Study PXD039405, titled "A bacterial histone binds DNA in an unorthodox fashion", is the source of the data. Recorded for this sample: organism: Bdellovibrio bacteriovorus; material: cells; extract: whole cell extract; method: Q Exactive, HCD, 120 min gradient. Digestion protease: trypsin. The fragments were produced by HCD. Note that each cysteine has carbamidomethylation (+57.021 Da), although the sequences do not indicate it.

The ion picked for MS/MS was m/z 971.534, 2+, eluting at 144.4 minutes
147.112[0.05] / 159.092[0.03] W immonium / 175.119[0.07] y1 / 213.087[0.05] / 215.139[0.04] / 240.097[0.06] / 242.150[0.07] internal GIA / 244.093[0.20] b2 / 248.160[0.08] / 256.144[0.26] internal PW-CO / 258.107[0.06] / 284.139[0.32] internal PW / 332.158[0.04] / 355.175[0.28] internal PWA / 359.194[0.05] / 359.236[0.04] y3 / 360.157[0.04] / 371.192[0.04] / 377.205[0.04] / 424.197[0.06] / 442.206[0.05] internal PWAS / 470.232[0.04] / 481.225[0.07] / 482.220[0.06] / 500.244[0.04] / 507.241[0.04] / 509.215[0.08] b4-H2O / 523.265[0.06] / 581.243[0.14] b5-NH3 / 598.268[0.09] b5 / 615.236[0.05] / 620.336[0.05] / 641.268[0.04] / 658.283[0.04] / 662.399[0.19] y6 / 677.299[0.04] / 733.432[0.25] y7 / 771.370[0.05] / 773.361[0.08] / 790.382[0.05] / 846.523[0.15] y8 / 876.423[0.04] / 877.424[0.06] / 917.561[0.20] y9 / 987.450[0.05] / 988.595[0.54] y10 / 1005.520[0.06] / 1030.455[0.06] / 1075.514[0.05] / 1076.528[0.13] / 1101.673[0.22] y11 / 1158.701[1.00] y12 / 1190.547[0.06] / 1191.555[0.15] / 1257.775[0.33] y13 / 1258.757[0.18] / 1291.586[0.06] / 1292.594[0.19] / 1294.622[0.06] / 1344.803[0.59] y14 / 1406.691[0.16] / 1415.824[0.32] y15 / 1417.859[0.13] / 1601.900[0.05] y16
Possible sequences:
  ENPWASVGIAALAGFVIAR - 0.99
Chemical formula: C90H140N24O24
Explained intensity: 66%
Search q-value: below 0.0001
Protein match: DUF883 domain-containing protein (B9G79_13670, A0A1Z3NAP8)
Taxon: Bdellovibrio bacteriovorus
Precursor neutral mass: 1941.053 Da
Residues the ladder does not order: E1-N2, G14-V16, I17-A18